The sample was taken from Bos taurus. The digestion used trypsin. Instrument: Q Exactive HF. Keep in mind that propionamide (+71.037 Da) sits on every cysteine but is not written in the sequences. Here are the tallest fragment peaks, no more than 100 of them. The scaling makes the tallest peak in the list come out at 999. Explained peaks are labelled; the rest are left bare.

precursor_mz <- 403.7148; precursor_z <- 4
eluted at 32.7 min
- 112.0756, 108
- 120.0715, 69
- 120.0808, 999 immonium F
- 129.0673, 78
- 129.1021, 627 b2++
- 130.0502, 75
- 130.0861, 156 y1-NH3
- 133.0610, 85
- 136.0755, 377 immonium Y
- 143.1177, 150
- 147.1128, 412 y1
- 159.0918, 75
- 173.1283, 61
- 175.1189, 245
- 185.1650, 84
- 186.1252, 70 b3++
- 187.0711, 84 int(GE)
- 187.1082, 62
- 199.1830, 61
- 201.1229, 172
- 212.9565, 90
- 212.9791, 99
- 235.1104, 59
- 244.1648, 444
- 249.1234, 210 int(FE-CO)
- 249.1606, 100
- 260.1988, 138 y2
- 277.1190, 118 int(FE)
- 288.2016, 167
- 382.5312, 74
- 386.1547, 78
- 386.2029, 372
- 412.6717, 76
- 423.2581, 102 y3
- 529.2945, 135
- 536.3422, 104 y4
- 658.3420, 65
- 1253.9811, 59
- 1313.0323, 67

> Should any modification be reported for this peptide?
Nope.

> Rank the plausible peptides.
KKNDFEQGELYLK (prob. 99%)

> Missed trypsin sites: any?
2 in total, after K1 and K2.

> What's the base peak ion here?
What appears at m/z 120.0808 is immonium F, namely the immonium ion of phenylalanine.